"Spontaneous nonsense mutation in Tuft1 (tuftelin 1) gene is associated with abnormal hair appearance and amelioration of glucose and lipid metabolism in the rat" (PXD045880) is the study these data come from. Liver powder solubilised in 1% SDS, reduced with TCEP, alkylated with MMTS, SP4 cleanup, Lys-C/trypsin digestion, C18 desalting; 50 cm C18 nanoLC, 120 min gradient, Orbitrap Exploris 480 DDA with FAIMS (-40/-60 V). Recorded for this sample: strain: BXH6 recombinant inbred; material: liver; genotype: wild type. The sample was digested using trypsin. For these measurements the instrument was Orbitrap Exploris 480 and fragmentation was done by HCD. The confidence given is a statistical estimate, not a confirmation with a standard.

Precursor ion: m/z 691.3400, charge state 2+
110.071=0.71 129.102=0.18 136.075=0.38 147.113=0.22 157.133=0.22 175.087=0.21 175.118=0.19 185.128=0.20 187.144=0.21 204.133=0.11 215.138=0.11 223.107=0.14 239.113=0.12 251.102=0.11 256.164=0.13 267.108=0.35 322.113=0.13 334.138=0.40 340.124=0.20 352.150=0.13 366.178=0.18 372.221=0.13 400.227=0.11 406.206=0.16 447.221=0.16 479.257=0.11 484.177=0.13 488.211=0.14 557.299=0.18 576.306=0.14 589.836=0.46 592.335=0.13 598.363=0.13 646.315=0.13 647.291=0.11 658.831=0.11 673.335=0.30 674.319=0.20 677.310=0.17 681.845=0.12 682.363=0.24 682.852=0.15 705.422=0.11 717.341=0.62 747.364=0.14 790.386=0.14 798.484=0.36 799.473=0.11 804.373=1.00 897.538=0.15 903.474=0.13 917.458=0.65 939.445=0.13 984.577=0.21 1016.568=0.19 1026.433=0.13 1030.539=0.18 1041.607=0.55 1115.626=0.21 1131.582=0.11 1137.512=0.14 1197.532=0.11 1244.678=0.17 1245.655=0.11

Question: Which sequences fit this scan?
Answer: YSTLLSPSEQEK
Certainty: good
Lower-ranked matches: n/a

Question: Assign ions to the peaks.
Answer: 129.10 is y1-H2O, 136.08 is imm. Y, 147.11 is y1, 223.11 is a2, 251.10 is b2, 334.14 is b3-H2O, 352.15 is b3, 447.22 is b4-H2O, 717.34 is y6, 804.37 is y7, 917.46 is y8, 1030.54 is y9, 1131.58 is y10

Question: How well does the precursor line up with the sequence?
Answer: Calc. m/z 691.3459, error -8.6 ppm.

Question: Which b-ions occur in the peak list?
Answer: b2 and b3.